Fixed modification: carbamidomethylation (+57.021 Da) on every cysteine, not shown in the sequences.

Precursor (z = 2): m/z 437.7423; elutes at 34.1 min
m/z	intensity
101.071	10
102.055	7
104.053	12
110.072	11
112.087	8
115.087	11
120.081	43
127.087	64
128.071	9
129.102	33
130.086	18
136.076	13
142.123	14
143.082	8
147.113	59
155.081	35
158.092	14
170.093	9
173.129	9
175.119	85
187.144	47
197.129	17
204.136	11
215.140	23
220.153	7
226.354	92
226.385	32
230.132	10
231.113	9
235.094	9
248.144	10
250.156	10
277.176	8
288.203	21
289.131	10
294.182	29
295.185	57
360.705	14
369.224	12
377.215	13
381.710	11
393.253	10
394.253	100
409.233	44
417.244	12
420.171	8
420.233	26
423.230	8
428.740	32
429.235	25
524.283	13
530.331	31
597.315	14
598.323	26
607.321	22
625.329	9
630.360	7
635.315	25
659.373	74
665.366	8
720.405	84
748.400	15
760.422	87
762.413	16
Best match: GPLT(-18.01)FTTR, probable
Modified residues: dehydration on T4
Elemental formula: C40H63N11O11
Theoretical neutral mass: 873.4709 Da
Precursor error: -0.9 ppm
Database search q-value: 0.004
Protein's organism: Homo sapiens
Order not shown by the fragments: none
Ions assigned: {"175.119": "y1", "377.215": "y3", "524.283": "y4", "607.321": "y5", "720.405": "y6", "360.705": "y6²⁺", "409.233": "y7²⁺", "155.081": "b2", "158.092": "y1-NH3", "250.156": "b3-H2O", "127.087": "a2", "428.740": "p-H2O²⁺", "429.235": "p-NH3²⁺", "294.182": "int. PLT(-18.01)", "112.087": "imm(R-NH3)", "120.081": "imm(F)"}

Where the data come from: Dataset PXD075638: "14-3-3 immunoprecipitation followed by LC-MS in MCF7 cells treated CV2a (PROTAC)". In terms of species, the sample is from Homo sapiens. The sample: strain: MCF7; material: cells; extract: pan-14-3-3 immunoprecipitation. Cleavage enzyme: trypsin. Fragmentation: HCD; instrument: Orbitrap Exploris 480.